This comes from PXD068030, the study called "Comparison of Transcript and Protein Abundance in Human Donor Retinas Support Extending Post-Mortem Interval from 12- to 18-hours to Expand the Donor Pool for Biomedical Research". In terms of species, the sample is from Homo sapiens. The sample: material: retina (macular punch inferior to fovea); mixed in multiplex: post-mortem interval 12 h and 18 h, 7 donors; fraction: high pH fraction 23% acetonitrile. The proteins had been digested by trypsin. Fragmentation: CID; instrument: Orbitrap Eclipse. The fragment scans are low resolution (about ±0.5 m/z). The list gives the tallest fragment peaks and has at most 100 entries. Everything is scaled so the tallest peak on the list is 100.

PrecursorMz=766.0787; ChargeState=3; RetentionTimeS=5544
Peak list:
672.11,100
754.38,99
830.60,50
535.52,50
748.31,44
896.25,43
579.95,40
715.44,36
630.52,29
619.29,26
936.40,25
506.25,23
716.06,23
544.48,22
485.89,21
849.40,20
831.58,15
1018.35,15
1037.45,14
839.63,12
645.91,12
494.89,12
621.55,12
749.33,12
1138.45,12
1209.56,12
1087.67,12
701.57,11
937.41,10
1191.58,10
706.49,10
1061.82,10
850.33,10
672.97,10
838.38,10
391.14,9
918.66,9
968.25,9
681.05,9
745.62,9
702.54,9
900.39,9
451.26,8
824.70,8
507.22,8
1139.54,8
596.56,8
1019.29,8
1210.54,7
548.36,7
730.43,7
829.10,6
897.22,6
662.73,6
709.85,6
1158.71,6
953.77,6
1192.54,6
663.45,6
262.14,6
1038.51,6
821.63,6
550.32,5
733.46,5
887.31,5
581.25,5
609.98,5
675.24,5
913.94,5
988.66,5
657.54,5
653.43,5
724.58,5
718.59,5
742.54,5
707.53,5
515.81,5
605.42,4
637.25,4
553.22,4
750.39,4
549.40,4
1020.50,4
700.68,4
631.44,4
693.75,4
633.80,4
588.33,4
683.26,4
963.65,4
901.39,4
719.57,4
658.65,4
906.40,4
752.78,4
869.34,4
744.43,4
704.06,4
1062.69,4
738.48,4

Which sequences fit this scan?
#1 [+304.2071]-LVALADTVATTSTELDESR, almost certain

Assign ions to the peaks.
672.11 is b11-H2O++, 830.60 is b14-H2O++, 748.31 is y6, 896.25 is b15++, 579.95 is b9++, 715.44 is b12-H2O++, 630.52 is b10++, 619.29 is y5, 936.40 is y8, 506.25 is y4, 544.48 is b8++, 849.40 is y7, 1018.35 is b17++, 1037.45 is y9, 839.63 is b14++, 645.91 is y12-H2O++, 494.89 is b7++, 621.55 is b10-H2O++, 749.33 is y6 13C, 1138.45 is y10, 1209.56 is y11, 1087.67 is b8, 701.57 is b4, 937.41 is y8 13C, 1191.58 is y11-H2O, 1061.82 is b18++, 850.33 is y7 13C, 391.14 is y3, 681.05 is b11++, 507.22 is y4 13C, 1139.54 is y10 13C, 1210.54 is y11 13C, 1158.71 is b9, 262.14 is y2, 1038.51 is y9 13C, 988.66 is b7, 605.42 is y11++, 588.33 is b3

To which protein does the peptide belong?
DmX-like protein 2 (DMXL2, Q8TDJ6), residues 1534 to 1552.

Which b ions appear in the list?
b3, b4, b7, b8, b9, b10, b11, b14, b15, b17 and b18.